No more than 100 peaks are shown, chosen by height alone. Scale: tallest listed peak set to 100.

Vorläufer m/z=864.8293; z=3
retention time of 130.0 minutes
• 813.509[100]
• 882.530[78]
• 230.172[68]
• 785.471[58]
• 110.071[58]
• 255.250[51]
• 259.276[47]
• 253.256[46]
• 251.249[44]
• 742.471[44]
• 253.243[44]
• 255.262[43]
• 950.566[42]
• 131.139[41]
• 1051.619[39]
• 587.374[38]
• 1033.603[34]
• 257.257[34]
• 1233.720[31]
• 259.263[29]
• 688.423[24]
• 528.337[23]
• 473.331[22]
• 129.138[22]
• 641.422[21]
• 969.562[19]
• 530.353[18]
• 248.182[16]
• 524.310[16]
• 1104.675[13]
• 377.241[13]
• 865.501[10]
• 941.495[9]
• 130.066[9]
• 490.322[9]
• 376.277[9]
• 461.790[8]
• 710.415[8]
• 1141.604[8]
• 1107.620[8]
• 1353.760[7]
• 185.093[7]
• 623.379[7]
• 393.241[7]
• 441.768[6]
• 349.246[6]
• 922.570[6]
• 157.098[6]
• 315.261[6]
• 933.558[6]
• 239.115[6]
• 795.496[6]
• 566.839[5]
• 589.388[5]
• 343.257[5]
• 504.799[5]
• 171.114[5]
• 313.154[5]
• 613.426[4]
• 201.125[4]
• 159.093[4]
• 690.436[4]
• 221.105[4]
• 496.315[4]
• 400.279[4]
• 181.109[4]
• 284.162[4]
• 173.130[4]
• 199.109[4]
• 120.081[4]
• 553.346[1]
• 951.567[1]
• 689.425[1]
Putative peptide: [TMT6plex]-IGQITAHTVTVSWSPPTGGPK[TMT6plex] [secure, 99%]
Precursor error: +7.1 ppm; Bonds covered: 16 of 20; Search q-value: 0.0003; Protein: Uncharacterized protein (MGAL_10B022346, A0A8B6ETT5); Protein positions: 677-697; Taxon: Mytilus galloprovincialis; Order not fixed by the main ion series: V9-W13
Peak annotations: 110.071 [immonium H] | 129.138 [tag reporter] | 131.139 [tag reporter] | 157.098 [int(SP-CO)] | 159.093 [immonium W] | 171.114 [int(PT-CO)] | 173.130 [int(TV-CO)] | 185.093 [int(SP)] | 199.109 [int(PT)] | 201.125 [int(TV)] | 221.105 [int(HT-H2O)] | 230.172 [intact tag] | 239.115 [int(HT)] | 313.154 [int(PTGG)] | 315.261 [a1] | 343.257 [b1] | 376.277 [y1] | 393.241 [y6^2] | 400.279 [b2] | 441.768 [y7^2] | 473.331 [y2] | 528.337 [b3] | 530.353 [y3] | 566.839 [b9-H2O^2] | 587.374 [y4] | 613.426 [a4] | 641.422 [b4] | 688.423 [y5] | 689.425 [y5 isotope] | 710.415 [b12-H2O^2] | 742.471 [b5] | 785.471 [y6] | 795.496 [b6-H2O] | 813.509 [b6] | 882.530 [y7] | 922.570 [a7] | 950.566 [b7] | 951.567 [b7 isotope] | 969.562 [y8] | 1033.603 [b8-H2O] | 1051.619 [b8] | 1233.720 [b10-H2O]

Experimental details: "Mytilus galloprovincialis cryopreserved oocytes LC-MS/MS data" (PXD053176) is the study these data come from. Origin (species): Mytilus galloprovincialis. Conditions of this sample: material: oocytes; multiplexed conditions: seawater control, DMSO 1.5 M, ethylene glycol 1.5 M, each cryoprotectant with flash freezing or monitored slow freezing; fraction: 8. Cleaved with trypsin. The peptides were measured on LTQ Orbitrap Elite.